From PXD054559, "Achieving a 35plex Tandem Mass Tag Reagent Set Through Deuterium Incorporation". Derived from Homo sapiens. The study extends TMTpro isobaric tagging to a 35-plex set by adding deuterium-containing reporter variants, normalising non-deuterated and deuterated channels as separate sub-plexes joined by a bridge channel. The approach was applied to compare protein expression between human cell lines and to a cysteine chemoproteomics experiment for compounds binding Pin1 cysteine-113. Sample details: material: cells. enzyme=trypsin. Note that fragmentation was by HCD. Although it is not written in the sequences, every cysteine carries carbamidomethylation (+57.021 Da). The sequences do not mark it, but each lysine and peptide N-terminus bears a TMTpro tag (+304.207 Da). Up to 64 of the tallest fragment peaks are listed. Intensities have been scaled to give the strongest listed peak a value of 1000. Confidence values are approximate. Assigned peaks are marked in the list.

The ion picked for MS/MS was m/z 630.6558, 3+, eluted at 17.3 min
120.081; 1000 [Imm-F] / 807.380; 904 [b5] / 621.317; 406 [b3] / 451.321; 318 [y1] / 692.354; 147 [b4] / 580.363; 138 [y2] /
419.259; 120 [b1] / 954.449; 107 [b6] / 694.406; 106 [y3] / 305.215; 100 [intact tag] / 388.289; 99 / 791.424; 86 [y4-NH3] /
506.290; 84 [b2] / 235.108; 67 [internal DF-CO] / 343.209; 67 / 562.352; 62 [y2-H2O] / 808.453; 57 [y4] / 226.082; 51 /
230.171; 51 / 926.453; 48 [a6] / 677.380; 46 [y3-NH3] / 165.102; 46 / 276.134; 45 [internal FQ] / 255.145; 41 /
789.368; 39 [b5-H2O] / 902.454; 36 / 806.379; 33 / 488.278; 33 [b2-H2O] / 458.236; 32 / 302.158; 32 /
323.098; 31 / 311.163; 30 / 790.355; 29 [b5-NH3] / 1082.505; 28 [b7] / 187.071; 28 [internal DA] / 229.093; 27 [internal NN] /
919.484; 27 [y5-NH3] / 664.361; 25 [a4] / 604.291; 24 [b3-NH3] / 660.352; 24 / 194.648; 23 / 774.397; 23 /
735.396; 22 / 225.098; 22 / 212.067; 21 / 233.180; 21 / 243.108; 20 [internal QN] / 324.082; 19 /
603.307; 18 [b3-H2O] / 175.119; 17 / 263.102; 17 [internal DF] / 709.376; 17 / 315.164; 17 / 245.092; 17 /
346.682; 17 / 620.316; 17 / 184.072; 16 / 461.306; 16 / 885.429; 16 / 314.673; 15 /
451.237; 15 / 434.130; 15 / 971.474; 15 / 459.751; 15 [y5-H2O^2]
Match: NSDADFQNNEK (prob. 99%)
Modifications: only the fixed ones
Chemical formula: C67[13C]14H126N18[15N]4O29
Error: +2.3 ppm
Bonds covered: 10 of 10
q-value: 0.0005
Order not fixed by the main ion series: none